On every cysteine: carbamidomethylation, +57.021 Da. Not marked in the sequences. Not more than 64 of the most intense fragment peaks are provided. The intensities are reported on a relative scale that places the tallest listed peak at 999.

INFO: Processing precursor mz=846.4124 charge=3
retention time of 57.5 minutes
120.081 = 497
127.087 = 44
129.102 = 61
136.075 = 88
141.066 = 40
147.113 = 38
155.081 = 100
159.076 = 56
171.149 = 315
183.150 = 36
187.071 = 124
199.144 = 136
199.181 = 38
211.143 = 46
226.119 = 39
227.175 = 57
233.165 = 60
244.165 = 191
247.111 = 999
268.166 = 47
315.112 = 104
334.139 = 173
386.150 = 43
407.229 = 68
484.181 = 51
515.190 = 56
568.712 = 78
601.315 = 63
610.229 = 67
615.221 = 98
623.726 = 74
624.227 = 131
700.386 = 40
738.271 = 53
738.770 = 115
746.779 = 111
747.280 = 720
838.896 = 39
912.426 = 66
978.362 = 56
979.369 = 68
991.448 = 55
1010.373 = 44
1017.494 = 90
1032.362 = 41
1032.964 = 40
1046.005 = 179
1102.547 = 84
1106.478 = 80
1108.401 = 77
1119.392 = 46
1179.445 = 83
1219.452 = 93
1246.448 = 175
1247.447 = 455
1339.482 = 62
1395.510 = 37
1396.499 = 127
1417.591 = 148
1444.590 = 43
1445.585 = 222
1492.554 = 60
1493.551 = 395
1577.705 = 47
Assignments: 147.11 -> y1 +K; 244.17 -> y2 +P; 407.23 -> y3 +Y; 991.45 -> y8; 1106.48 -> y9 +N[+0.9840]; 1577.71 -> y13; 838.90 -> y14²⁺ +V; 912.43 -> y15²⁺ +F; 1017.49 -> y17²⁺ +PL; 1046.01 -> y18²⁺ +G; 1102.55 -> y19²⁺ +L; 187.07 -> b2 +GE; 334.14 -> b3 +F; 129.10 -> y1-H2O; 159.08 -> a2; 268.17 -> int. LGP; 120.08 -> immonium F; 136.08 -> immonium Y
ID: GEFLGPLFVEDKVN[+0.9840]GNSYYYPK
Estimated confidence: confident, 98%
Intensity explained: 25%
Cleavages seen: 12 of 21
Order not fixed by the main ion series: G1-E2, P6-L7, E10-V13, G15-Y19

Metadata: Experimental condition: organism: Brassica napus; material: rapeseed protein isolate; extract: alkaline extraction, acid precipitation, soluble at pH 7.2, ultrafiltration 3 kDa. Protease for the digest: trypsin. The fragmentation method was HCD, and the measurements were made on Orbitrap Exploris 480.